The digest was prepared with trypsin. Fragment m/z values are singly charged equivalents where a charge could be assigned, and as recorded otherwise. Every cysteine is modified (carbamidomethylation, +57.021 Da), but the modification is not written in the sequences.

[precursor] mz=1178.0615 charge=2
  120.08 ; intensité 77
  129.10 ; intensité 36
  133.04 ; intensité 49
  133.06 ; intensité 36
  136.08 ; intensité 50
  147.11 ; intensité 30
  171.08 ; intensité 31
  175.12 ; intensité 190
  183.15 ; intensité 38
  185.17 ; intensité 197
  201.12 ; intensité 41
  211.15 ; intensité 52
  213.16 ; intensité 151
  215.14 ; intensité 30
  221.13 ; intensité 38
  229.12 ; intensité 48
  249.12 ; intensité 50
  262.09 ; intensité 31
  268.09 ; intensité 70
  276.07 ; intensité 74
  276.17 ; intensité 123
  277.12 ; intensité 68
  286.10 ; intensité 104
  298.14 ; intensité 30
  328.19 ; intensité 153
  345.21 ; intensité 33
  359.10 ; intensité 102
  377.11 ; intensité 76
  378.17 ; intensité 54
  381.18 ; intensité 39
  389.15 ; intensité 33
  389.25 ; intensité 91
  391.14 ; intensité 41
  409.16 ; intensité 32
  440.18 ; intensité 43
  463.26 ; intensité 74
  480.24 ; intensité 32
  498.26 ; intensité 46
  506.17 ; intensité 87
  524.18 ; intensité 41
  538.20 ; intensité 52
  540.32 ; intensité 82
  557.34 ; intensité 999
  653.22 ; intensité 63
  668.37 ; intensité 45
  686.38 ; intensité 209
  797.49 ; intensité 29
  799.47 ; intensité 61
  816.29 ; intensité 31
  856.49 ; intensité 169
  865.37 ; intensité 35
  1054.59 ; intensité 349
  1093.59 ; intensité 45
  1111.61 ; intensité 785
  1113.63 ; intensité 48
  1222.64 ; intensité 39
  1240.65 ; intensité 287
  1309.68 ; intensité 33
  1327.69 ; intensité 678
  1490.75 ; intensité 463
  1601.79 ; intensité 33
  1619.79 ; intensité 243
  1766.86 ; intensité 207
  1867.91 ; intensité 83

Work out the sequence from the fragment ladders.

The precursor sits at m/z 1178.0615 with charge 2+, so the neutral mass is 2354.108 Da.

With water plus a proton (19.018) as the starting point, the y ladder from the C-terminus reads:
y1 175.12: +156.10 = R
y2 276.17: +101.05 = T
y3 389.25: +113.08 = L/I
y5 557.34: +168.09 = a mass that would fit A + P
y6 686.38: +129.04 = E
y7 799.47: +113.09 = L/I
y8 856.49: +57.02 = G
y10 1054.59: +198.10 = a mass that would fit P + T
y11 1111.61: +57.02 = G
y12 1240.65: +129.04 = E
y13 1327.69: +87.04 = S
y14 1490.75: +163.06 = Y
y15 1619.79: +129.04 = E
y16 1766.86: +147.07 = F
y17 1867.91: +101.05 = T
Delta mass, final y ion to intact peptide (MH+): 487.21 = a gap of unknown composition

b series (read from the N-terminus; start 1.007, a proton):
b2 213.16: +212.15 = a mass that would fit L/I + V
b3 328.19: +115.03 = D
b ion 865.37: +537.18 = a gap of unknown composition

From b 328.19, y 1867.91 and the neutral mass: 160.02 = C(+57.02)

Together the steps give [212.15]DCTFEYSEG[198.10]GLE[168.09]LTR, with each open stretch written as its mass. Any L could be I.

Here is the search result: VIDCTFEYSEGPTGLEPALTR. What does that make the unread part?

212.15 Da is VI, whose residues add up to 212.152.
198.10 Da is PT, whose residues add up to 198.100.
168.09 Da is PA, whose residues add up to 168.090.
Whole peptide: calculated 2354.110 Da, measured 2354.108.

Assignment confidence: 0.99
Assigned peaks: {"120.08": "Imm-F", "133.04": "Imm-C(cam)", "136.08": "Imm-Y", "175.12": "y1", "185.17": "a2", "201.12": "internal ID-28", "213.16": "b2", "215.14": "internal LT", "221.13": "internal TF-28", "229.12": "internal ID", "249.12": "internal TF", "262.09": "internal CT", "276.07": "internal DC", "276.17": "y2", "277.12": "internal FE", "298.14": "internal EPA", "328.19": "b3", "359.10": "internal DCT-18", "377.11": "internal DCT", "378.17": "internal TFE", "389.15": "internal IDC", "389.25": "y3", "391.14": "internal CTF-18", "409.16": "internal CTF", "440.18": "internal FEY", "498.26": "internal PTGLE", "524.18": "internal DCTF", "538.20": "internal CTFE", "540.32": "y5-17", "557.34": "y5", "668.37": "y6-18", "686.38": "y6", "799.47": "y7", "856.49": "y8", "865.37": "b7", "1054.59": "y10", "1093.59": "y11-18", "1111.61": "y11", "1222.64": "y12-18", "1240.65": "y12", "1309.68": "y13-18", "1327.69": "y13", "1490.75": "y14", "1601.79": "y15-18", "1619.79": "y15", "1766.86": "y16", "1867.91": "y17"}